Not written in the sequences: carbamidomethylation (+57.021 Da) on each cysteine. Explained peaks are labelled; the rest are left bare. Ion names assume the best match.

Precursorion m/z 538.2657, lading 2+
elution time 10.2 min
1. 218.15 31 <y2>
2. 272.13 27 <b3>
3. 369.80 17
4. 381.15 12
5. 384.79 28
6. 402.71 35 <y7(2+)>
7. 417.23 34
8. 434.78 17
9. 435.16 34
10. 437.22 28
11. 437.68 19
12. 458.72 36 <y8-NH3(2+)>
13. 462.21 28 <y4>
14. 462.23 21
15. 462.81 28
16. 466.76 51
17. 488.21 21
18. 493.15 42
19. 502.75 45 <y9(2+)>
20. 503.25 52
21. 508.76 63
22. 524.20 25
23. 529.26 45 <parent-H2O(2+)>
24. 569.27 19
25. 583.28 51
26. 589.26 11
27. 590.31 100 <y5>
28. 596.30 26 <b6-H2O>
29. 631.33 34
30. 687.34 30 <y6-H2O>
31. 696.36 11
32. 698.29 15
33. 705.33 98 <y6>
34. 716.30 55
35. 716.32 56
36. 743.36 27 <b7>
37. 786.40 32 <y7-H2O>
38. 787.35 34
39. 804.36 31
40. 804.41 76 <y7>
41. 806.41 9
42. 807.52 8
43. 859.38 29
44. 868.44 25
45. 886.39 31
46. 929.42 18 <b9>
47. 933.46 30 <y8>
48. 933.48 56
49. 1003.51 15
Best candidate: AAQ[Deamidated]VDKEDAK (99%)
Modifications: deamidation on Q3
Chemical formula: C44H74N12O19
Bond coverage: 9 of 9
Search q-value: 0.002
From protein: Ribosome-binding ATPase YchF (ychF, A0A0H3C709)
Species: Caulobacter vibrioides
Measured neutral mass: 1074.517 Da

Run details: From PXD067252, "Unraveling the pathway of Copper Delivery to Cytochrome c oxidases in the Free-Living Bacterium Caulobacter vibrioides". organism=Caulobacter vibrioides NA1000. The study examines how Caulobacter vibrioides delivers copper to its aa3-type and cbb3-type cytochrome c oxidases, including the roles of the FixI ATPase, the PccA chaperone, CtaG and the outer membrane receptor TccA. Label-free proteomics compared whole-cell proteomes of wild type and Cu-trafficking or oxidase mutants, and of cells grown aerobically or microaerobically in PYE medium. The enzyme used for digestion was trypsin. The instrument was timsTOF Pro.